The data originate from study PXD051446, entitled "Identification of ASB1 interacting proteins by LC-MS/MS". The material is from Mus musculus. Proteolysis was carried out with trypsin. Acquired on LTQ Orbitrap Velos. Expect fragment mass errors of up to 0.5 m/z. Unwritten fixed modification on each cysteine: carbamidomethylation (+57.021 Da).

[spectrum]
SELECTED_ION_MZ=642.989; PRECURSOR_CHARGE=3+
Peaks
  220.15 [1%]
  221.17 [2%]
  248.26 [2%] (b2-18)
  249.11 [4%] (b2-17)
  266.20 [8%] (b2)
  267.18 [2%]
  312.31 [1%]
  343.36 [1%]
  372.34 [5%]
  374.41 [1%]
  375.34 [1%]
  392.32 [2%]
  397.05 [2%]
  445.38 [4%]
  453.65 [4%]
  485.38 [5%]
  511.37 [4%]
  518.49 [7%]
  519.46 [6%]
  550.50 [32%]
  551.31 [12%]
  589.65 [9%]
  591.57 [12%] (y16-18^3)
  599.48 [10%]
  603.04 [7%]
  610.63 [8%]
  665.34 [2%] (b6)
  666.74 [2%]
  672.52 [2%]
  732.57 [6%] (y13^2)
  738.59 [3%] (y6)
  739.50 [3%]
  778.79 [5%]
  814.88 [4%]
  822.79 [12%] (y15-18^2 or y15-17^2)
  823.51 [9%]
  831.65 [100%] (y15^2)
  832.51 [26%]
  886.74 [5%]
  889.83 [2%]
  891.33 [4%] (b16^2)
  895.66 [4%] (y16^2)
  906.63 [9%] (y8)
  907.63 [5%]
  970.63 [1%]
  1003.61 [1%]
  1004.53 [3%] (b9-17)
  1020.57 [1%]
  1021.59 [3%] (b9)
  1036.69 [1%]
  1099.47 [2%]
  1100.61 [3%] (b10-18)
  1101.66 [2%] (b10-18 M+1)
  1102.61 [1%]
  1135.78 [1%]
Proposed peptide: HQPTSNQNNPANHLNLK (almost certain, 99%)
Chemical formula: C80H127N29O27
Intensity explained: 47%
Cleavages seen: 7 of 16
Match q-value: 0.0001